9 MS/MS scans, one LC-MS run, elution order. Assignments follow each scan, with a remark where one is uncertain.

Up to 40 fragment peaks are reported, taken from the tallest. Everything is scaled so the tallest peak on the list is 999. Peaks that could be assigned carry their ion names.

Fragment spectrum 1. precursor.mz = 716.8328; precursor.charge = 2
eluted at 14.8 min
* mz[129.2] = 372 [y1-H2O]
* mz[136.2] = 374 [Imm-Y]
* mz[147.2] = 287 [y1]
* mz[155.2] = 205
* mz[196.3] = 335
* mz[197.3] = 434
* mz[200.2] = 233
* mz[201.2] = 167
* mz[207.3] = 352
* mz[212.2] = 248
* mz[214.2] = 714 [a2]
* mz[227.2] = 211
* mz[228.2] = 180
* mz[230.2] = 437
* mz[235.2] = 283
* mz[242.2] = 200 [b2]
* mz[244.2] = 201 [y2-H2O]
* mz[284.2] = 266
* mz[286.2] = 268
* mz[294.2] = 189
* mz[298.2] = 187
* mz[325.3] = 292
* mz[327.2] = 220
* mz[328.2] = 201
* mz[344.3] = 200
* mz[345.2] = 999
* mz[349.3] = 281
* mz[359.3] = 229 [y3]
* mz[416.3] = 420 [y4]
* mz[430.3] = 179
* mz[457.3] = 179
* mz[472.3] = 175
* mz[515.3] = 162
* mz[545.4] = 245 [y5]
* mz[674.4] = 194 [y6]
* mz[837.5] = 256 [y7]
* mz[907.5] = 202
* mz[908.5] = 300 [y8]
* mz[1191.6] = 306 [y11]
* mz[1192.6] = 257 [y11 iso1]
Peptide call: QIGPEAYEEGPDK (0.99)
Backbone bonds with an ion: 8 of 12
Source protein: Nuclear pore complex protein Nup205 (411918, A0A7M7TFE8)
Residues: 254-266
Protein's organism: Apis mellifera

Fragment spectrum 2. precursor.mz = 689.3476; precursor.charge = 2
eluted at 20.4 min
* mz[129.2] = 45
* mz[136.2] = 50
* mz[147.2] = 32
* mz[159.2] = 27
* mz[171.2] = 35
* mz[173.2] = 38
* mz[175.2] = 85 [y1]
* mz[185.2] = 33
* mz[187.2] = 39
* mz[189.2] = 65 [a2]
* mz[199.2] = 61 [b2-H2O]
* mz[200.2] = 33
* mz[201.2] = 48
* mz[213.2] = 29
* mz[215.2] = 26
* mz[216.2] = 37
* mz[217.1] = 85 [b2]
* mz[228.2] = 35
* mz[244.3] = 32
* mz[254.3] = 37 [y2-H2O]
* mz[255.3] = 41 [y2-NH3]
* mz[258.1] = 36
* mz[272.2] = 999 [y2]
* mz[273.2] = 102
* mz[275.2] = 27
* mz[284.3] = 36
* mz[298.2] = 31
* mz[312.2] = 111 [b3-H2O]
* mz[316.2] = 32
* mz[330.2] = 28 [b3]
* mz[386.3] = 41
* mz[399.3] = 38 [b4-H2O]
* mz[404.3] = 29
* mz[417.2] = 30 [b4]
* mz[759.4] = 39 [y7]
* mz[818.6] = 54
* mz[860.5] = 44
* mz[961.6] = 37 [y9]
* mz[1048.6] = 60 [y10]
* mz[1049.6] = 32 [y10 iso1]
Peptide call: DTLSTTATSIDPR (0.99)
Backbone bonds with an ion: 6 of 12
Source protein: SAFB-like transcription modulator (LOC409788, A0A7M7LP27)
Residues: 718-730
Protein's organism: Apis mellifera

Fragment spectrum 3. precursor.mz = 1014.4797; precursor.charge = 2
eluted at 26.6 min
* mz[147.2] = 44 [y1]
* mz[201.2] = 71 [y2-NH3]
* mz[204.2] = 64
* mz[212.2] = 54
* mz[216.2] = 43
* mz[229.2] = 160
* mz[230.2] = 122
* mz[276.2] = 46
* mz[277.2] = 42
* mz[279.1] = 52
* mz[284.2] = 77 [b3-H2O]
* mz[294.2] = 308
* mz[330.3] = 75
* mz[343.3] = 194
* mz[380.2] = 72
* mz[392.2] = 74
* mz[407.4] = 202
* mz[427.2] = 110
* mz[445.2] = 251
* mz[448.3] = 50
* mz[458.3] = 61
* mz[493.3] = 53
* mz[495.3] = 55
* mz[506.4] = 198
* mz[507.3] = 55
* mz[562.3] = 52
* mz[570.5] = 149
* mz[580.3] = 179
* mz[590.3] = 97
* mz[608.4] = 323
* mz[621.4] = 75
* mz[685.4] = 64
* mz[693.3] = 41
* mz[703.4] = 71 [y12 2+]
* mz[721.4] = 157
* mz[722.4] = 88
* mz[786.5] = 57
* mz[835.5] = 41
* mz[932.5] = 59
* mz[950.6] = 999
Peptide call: STIYTGSHDGYITNWNAK (0.60)

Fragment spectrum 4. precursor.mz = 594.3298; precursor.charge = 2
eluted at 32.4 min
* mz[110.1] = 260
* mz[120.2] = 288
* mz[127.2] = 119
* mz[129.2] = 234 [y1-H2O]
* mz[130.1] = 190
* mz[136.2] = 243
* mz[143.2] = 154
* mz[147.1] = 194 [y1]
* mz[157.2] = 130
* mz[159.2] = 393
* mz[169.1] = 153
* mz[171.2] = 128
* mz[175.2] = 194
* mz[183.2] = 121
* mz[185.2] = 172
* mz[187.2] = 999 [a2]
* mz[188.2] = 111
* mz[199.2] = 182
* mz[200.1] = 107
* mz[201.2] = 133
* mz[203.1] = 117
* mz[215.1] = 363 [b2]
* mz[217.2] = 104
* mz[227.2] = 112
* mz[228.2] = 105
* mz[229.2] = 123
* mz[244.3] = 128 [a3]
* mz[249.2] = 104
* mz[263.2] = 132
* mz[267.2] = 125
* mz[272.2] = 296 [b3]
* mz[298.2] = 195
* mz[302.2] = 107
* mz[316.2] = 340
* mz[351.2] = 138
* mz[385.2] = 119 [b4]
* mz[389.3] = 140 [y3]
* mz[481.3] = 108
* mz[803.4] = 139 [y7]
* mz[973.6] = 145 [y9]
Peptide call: DVGLVDTVIEK (0.99)
Backbone bonds with an ion: 5 of 10
Source protein: serine--tRNA ligase (413011, A0A7M7R802)
Residues: 29-39
Protein's organism: Apis mellifera

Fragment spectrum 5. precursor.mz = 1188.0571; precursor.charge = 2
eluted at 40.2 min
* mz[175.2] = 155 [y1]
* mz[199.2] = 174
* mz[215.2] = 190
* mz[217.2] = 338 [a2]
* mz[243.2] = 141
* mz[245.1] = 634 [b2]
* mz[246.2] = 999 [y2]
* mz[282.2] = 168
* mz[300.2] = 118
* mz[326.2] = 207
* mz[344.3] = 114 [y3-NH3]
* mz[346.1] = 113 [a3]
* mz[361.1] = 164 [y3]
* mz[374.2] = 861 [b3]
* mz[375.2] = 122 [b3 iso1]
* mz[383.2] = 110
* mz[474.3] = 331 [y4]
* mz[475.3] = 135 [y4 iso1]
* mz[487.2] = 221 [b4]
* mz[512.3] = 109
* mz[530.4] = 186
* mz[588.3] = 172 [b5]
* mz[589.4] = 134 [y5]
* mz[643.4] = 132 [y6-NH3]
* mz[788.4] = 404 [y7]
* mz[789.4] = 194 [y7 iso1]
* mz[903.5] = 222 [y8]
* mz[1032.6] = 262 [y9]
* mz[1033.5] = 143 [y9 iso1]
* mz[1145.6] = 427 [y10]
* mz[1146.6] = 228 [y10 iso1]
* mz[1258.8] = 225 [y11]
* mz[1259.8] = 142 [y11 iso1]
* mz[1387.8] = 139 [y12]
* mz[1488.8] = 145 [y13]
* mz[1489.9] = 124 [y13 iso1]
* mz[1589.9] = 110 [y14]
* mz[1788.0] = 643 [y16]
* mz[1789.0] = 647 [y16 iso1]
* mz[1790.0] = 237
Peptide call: DEELTPTTTEIIEDQADIDAR (0.99)
Backbone bonds with an ion: 17 of 20
Source protein: Cell division cycle 5-like protein (LOC552527, A0A7M7RAG4)
Residues: 491-511
Protein's organism: Apis mellifera

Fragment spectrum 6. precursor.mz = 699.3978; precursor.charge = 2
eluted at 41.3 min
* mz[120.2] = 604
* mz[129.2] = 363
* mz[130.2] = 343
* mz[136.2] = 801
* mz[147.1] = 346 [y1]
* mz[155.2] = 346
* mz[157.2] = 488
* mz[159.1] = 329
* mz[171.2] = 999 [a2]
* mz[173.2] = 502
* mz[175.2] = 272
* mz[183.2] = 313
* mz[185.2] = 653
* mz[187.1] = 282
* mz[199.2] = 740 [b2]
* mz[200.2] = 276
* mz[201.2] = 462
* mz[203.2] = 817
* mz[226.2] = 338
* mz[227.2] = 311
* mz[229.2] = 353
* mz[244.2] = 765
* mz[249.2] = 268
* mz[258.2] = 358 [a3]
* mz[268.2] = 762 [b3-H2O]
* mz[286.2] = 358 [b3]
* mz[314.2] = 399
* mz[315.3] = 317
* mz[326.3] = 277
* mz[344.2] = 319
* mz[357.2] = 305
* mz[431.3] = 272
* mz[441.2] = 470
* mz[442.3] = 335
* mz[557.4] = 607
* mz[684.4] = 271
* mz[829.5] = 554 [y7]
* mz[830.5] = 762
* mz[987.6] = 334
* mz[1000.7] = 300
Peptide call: VVSIGIPVEDLEK (0.90)
Backbone bonds with an ion: 4 of 12
Source protein: Alanine--tRNA ligase (411923, A0A7M7R7B2)
Residues: 698-710
Protein's organism: Apis mellifera

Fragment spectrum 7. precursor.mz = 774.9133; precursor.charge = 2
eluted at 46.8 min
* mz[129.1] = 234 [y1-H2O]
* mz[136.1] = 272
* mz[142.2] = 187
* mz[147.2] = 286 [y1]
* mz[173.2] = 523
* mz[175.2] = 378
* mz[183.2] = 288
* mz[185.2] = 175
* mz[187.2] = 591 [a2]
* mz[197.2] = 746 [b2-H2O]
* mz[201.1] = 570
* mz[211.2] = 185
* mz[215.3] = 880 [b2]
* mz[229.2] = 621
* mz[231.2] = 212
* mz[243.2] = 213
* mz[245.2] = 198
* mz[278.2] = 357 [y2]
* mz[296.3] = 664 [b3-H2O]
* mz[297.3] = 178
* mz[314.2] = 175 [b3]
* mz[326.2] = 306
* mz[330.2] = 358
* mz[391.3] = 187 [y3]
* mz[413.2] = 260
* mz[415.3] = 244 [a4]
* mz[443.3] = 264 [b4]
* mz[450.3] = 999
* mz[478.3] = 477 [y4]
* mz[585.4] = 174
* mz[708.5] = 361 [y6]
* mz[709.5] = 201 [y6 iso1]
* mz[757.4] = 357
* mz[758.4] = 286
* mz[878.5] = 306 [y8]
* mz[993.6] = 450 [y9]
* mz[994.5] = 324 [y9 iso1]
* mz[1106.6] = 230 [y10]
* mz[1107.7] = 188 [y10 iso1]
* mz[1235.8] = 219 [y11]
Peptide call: LTVEIDGITESIMK (0.99)
Backbone bonds with an ion: 10 of 13
Source protein: H(+)-transporting two-sector ATPase (551093, A0A7M7II03)
Residues: 293-306
Protein's organism: Apis mellifera

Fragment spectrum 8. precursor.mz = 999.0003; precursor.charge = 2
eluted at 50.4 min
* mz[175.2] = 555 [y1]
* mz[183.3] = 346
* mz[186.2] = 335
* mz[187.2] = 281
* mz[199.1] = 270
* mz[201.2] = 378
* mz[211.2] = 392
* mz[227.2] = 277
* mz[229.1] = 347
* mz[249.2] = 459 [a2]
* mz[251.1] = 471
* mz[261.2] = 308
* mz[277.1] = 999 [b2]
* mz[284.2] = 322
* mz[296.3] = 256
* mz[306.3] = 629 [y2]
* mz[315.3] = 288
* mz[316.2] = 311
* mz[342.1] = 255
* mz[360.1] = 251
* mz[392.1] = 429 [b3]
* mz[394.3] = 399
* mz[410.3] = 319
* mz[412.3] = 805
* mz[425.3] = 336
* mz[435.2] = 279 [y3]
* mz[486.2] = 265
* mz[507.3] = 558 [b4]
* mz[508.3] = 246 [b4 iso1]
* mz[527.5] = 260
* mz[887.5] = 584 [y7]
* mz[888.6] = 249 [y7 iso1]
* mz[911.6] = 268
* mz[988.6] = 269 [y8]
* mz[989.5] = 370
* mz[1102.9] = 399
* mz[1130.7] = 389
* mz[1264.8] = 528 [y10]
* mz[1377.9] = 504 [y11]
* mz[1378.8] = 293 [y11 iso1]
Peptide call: FEDDILYLTPIIEEMR (0.99)
Backbone bonds with an ion: 10 of 15
Source protein: Cytochrome b-c1 complex subunit 7 (551757, A0A7M7R9Q1)
Residues: 83-98
Protein's organism: Apis mellifera

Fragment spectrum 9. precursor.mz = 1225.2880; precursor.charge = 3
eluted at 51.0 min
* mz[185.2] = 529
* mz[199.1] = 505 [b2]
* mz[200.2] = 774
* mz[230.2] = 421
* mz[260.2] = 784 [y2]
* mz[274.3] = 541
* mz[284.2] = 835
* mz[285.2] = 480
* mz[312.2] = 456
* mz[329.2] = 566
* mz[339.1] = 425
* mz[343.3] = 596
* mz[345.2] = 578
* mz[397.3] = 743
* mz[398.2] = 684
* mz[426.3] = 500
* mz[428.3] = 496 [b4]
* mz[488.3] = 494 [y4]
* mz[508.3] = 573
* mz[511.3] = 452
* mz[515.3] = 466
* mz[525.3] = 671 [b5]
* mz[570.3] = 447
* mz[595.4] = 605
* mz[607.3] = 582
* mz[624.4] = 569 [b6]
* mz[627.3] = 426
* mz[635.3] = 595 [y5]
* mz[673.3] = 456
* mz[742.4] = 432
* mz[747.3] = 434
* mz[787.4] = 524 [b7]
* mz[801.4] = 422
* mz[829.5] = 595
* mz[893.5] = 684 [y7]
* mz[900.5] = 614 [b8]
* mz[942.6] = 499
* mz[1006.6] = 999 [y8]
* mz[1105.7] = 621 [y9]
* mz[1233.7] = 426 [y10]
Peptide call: VVDNPVYLSDLGAALTGADAQELQQVLEEM(ox)DILK (0.90)
Backbone bonds with an ion: 13 of 33
Source protein: Lon protease homolog, mitochondrial (409459, A0A7M7IKX3)
Residues: 359-392
Protein's organism: Apis mellifera

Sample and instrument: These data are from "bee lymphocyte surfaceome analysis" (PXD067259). Source organism: Apis mellifera. Experimental condition: material: hemocytes; extract: cell-surface tryptic shaving peptides. Protease for the digest: trypsin. The measurements used Orbitrap Exploris 240 as the mass spectrometer and HCD for fragmentation. Fragment masses are of low resolution, good to about 0.5 m/z.